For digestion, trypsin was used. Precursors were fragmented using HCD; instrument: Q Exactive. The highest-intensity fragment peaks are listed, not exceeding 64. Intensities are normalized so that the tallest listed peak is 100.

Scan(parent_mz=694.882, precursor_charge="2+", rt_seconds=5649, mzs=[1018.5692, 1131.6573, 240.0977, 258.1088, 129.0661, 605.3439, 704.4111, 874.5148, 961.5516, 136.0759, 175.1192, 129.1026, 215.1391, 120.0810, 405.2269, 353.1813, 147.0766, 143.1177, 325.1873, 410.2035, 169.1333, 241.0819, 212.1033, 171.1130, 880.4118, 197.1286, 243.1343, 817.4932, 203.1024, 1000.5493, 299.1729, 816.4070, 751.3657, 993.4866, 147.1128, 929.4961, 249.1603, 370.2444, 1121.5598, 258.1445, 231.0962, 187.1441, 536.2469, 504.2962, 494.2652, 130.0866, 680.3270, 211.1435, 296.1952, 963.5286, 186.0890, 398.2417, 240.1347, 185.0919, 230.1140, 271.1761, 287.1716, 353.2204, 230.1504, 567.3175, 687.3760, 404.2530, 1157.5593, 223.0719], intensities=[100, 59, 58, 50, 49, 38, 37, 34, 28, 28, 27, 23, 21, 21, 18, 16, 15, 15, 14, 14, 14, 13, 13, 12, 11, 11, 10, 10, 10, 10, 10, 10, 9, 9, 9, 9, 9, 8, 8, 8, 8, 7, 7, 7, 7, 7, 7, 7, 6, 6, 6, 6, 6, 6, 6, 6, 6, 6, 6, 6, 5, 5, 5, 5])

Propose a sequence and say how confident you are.
EQIGSGLVTVMVR [confident]

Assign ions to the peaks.
175.1192 -> y1; 405.2269 -> y3; 504.2962 -> y4; 605.3439 -> y5; 704.4111 -> y6; 817.4932 -> y7; 874.5148 -> y8; 961.5516 -> y9; 1018.5692 -> y10; 1131.6573 -> y11; 258.1088 -> b2; 1000.5493 -> y10-H2O; 240.0977 -> b2-H2O; 241.0819 -> b2-NH3; 353.1813 -> b3-H2O; 410.2035 -> b4-H2O; 230.1140 -> a2; 143.1177 -> int(IG-CO); 171.1130 -> int(IG); 240.1347 -> int(IGS-H2O); 258.1445 -> int(IGS); 299.1729 -> int(QIG)

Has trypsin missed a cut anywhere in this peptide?
No missed sites.

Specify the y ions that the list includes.
y1, y3, y4, y5, y6, y7, y8, y9, y10 and y11.

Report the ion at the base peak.
The signal at m/z 1018.5692 corresponds to y10, namely the last 10 residues (GSGLVTVMVR), charge 1+.